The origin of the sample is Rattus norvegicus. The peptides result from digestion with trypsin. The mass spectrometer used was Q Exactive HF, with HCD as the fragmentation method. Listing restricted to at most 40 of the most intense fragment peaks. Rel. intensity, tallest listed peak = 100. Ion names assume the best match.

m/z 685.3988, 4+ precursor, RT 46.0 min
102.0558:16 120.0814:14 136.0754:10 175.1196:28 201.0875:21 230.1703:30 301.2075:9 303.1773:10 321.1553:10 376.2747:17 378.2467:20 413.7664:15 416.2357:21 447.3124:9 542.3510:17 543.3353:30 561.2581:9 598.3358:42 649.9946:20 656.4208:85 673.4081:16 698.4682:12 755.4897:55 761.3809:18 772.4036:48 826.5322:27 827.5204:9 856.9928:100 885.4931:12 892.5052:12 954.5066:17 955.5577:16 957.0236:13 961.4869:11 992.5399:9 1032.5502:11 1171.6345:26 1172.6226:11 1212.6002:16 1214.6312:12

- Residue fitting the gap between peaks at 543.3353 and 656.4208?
  The spacing comes out at 113.0855. That corresponds to leucine or isoleucine (L/I), residue mass 113.0841.

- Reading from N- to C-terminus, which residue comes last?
  Arginine [R].

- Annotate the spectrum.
  y1 at 175.1196, y2 at 303.1773, y4 at 561.2581, y6 at 761.3809, y8 at 961.4869, y10 at 1171.6345, y13²⁺ at 856.9928, y14²⁺ at 892.5052, y15²⁺ at 957.0236, y16²⁺ at 992.5399, b1 at 301.2075, b3 at 543.3353, b4 at 656.4208, b5 at 755.4897, b6 at 826.5322, b7 at 955.5577, internal AE at 201.0875, internal PSK[TMT6plex] at 542.3510, Imm-E at 102.0558, whole tag at 230.1703

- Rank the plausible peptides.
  {"[TMT6plex]-AELLVAEAPSK[TMT6plex]PITVTVEEQR": "confident"}

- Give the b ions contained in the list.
  b1, b3, b4, b5, b6 and b7.